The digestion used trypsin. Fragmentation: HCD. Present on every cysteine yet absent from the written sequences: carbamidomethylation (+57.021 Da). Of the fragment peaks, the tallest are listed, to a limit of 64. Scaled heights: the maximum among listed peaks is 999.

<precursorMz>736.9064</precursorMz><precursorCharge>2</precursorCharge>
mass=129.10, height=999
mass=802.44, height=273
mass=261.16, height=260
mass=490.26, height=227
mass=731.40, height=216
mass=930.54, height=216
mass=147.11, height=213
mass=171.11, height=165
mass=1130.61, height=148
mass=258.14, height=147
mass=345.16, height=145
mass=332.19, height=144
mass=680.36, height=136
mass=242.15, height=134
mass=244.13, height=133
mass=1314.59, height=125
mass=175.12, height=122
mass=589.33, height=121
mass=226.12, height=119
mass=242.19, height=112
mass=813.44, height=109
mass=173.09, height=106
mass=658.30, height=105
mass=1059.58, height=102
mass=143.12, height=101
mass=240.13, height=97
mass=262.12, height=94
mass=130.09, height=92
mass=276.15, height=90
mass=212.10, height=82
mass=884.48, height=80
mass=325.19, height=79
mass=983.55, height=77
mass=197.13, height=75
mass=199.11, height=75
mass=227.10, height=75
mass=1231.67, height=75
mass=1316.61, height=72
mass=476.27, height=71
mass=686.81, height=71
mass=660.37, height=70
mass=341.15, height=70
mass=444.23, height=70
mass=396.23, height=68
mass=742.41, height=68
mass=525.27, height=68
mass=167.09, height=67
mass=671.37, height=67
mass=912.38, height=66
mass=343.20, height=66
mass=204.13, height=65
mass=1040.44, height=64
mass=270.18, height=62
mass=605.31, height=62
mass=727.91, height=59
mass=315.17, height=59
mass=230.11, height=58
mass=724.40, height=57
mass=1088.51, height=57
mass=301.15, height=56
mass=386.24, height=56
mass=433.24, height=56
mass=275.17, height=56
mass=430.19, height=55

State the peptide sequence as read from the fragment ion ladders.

Precursor: m/z 736.9064; charge: 2+; neutral mass: 1471.798 Da.

y fragments, read from the C-terminus, starting with one water and one proton (19.018):
y1 147.11: +128.09 = K
y2 261.16: +114.05 = N
y3 332.19: +71.03 = A
y4 433.24: +101.05 = T
y5 490.26: +57.02 = G
y6 589.33: +99.07 = V
y7 660.37: +71.04 = A
y8 731.40: +71.03 = A
y9 802.44: +71.04 = A
y10 930.54: +128.10 = K
y11 1059.58: +129.04 = E
y12 1130.61: +71.03 = A
y13 1231.67: +101.06 = T
Delta mass, final y ion to intact peptide (MH+): 241.14 = tentatively L/I + Q, order unknown

From a start of one proton (1.007), the b ions read from the N-terminal end:
b2 171.11: +170.10 = tentatively A + V, or G + L/I, order unknown
b3 242.15: +71.04 = A
b4 343.20: +101.05 = T
b ion 671.37: +328.17 = a gap, left open
b ion 742.41: +71.04 = A
b ion 813.44: +71.03 = A
b ion 884.48: +71.04 = A
b ion 983.55: +99.07 = V

Partial sequence: (170.10 Da)ATAEKAAAVGTANK.

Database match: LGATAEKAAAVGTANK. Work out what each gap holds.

The gap of 170.10 is LG, calculated 170.106.
The whole peptide comes to 1471.799 Da, against 1471.798 measured.

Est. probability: 99%
Assigned peaks:
- y_1, 147.11
- y_2, 261.16
- y_3, 332.19
- y_4, 433.24
- y_5, 490.26
- y_6, 589.33
- y_7, 660.37
- y_8, 731.40
- y_9, 802.44
- y_10, 930.54
- y_11, 1059.58
- y_12, 1130.61
- y_13, 1231.67
- y_15^2+, 680.36
- b_2, 171.11
- b_3, 242.15
- b_4, 343.20
- b_7, 671.37
- b_8, 742.41
- b_9, 813.44
- b_10, 884.48
- b_11, 983.55
- y_1-18, 129.10
- y_1-17, 130.09
- y_2-17, 244.13
- y_3-17, 315.17
- b_4-18, 325.19
- b_5-18, 396.23
- b_6-18, 525.27
- b_8-18, 724.40
- a_2, 143.12
- precursor-18^2+, 727.91
- int(AT), 173.09
- int(GAT-18), 212.10
- int(GAT), 230.11
- int(EK-18), 240.13
- int(EK), 258.14
- int(GATA), 301.15